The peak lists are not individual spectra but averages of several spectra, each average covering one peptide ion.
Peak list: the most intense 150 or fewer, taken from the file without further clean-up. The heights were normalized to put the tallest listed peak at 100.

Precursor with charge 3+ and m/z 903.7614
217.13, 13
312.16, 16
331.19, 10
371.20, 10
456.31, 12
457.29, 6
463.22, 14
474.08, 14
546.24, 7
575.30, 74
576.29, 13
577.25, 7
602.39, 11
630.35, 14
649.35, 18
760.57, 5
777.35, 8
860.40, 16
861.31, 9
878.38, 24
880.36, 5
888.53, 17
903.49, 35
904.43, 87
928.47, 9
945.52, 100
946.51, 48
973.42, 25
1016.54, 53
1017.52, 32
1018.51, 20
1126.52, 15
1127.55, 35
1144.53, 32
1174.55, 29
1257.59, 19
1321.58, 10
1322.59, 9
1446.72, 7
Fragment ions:
m/z 463.22: b4
m/z 649.35: b6
m/z 777.35: b7
m/z 860.40: b8-H2O or y15++
m/z 878.38: b8
m/z 888.53: y7
m/z 928.47: y8-NH3
m/z 945.52: y8
m/z 946.51: y8 isotope
m/z 973.42: b9-H2O
m/z 1016.54: y9
m/z 1017.52: y9 isotope
m/z 1126.52: y10-H2O
m/z 1127.55: y10-NH3
m/z 1144.53: y10
m/z 1257.59: y11
m/z 1321.58: b12
m/z 1322.59: b12 isotope
Candidate sequences:
1. SDLM[Oxidation]GEQTILC[Carbamidomethyl]GMLQAGSLL[Label:13C(6)]C[Carbamidomethyl]FDK	90%
Matched intensity: 55%
Protein match: Ketol-acid reductoisomerase (NADP(+)) (ilvC, P05793)
Species: Escherichia coli
Stretches of unproven order: S1-M4, G5-E6, I9-G12, S18-K24

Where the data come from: The analysed material came from Escherichia coli. Fragmentation was carried out by HCD. Fragments were measured at unit resolution, so match them within 0.5 m/z.